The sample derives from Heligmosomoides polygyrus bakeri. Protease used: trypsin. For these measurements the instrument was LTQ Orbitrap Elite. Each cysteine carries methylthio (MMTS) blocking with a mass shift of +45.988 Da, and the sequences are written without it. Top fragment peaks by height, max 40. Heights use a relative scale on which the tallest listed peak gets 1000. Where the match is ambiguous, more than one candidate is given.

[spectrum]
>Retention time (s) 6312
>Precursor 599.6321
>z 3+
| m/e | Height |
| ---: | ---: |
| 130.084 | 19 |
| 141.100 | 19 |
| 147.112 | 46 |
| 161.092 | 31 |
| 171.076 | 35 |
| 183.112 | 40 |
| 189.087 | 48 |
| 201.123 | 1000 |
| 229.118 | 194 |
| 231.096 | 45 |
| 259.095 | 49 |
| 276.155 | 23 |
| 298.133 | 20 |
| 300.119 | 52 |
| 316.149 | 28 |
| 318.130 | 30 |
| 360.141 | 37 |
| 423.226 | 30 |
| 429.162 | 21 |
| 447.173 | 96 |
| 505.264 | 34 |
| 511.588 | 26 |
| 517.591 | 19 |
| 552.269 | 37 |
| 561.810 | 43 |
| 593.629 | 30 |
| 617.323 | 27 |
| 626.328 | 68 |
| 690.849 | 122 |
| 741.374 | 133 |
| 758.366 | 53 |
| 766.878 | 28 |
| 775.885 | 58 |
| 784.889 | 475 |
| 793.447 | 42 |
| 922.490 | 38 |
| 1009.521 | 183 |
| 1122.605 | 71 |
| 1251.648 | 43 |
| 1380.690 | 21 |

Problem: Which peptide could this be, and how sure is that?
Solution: DLSTEEISELKEFEK (confident)

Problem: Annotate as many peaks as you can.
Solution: {"y(1)-17": 130.08, "y(1)": 147.11, "internal ST-28": 161.09, "internal ST-18": 171.08, "internal ST": 189.09, "a(2)": 201.12, "b(2)": 229.12, "internal TE": 231.10, "internal EE": 259.10, "y(2)": 276.16, "internal STE-18": 300.12, "b(3)": 316.15, "internal STE": 318.13, "internal TEE": 360.14, "y(3)": 423.23, "internal STEE": 447.17, "y(8)^2+": 505.26, "y(4)": 552.27, "y(9)^2+": 561.81, "parent-18^3+": 593.63, "y(10)-18^2+": 617.32, "y(10)^2+": 626.33, "y(11)^2+": 690.85, "y(12)^2+": 741.37, "y(13)-18^2+": 775.89, "y(13)^2+": 784.89, "y(6)": 793.45, "y(7)": 922.49, "y(8)": 1009.52, "y(9)": 1122.61, "y(10)": 1251.65, "y(11)": 1380.69}

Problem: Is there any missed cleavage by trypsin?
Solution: The count is 1, after K11.

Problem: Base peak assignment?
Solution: That peak, m/z 201.123, is a(2): the first 2 residues (DL), charge 1+, minus CO.